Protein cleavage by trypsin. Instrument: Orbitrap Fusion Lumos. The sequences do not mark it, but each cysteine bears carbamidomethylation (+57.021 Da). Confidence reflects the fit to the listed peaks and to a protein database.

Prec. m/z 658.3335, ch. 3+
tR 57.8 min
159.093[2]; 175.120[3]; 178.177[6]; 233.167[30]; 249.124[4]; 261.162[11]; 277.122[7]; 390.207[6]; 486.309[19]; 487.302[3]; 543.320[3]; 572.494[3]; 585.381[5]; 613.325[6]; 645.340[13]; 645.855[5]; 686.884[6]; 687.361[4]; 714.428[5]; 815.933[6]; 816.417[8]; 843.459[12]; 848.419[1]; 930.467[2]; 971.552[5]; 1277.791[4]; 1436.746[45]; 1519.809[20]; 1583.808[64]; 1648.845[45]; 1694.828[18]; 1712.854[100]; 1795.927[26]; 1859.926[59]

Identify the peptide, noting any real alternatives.
IFEFFGM[Oxidation]NKEEVPTIR
Probability correct: 0.99

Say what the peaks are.
1712.85 y14, 1583.81 y13, 1859.93 y15, 1648.85 y14-CH4SO, 1436.75 y12, 233.17 a2, 1795.93 y15-CH4SO, 1519.81 y13-CH4SO, 486.31 y4, 1694.83 y14-H2O, 645.34 y11++, 843.46 y7, 261.16 b2, 277.12 internal FE, 390.21 b3, 714.43 y6, 585.38 y5, 971.55 y8, 249.12 internal FE-CO, 175.12 y1, 930.47 y15++, 848.42 y14-NH3++

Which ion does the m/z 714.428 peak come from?
For m/z 714.428, the assignment is y6: the last 6 residues (EVPTIR), charge 1+.

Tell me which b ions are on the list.
b2 and b3.

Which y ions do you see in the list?
y1, y4, y5, y6, y7, y8, y11, y12, y13, y14 and y15.

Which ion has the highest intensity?
The peak at m/z 1712.854 is assigned to y14, which represents the last 14 residues (EFFGMNKEEVPTIR), charge 1+.